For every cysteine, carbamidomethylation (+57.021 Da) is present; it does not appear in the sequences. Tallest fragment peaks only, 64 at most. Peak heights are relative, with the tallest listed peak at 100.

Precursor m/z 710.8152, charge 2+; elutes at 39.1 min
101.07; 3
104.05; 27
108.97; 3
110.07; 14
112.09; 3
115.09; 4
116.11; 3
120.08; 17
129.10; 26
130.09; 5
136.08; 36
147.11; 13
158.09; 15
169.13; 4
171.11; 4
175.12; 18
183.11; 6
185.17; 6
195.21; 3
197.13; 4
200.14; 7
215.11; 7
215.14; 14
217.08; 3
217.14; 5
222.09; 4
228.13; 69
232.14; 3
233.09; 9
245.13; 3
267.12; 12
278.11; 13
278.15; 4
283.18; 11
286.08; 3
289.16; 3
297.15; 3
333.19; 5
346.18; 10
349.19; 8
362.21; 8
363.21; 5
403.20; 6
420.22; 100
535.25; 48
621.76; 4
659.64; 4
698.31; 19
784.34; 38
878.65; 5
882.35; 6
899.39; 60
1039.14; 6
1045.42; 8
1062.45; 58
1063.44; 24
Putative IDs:
1. GGLMYNSYN(+0.98)STGR [0.99]
Mods: deamidation on N9 | Molecular formula: C59H89N17O22S | Theoretical neutral mass: 1419.6089 Da | Precursor mass error: +4.9 ppm | Backbone bonds with an ion: 9 of 12 | Measured neutral mass: 1419.616 Da | Order not shown by the fragments: G1-L3, N6-S7
Annotation: 175.12: y(1); 232.14: y(2); 333.19: y(3); 420.22: y(4); 535.25: y(5); 698.31: y(6); 899.39: y(8); 1062.45: y(9); 228.13: b(3); 158.09: y(1)-NH3; 215.11: y(2)-NH3; 403.20: y(4)-NH3; 882.35: y(8)-NH3; 1045.42: y(9)-NH3; 200.14: a(3); 171.11: int. GL; 278.11: int. YN; 104.05: imm M; 112.09: imm R-NH3; 136.08: imm Y

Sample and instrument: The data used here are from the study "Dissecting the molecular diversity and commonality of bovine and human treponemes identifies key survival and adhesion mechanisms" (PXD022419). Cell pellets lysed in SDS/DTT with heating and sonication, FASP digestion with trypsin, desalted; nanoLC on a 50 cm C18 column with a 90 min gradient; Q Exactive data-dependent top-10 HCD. Recorded for this sample: material: cell pellet. Digested with trypsin. Instrument | Q Exactive.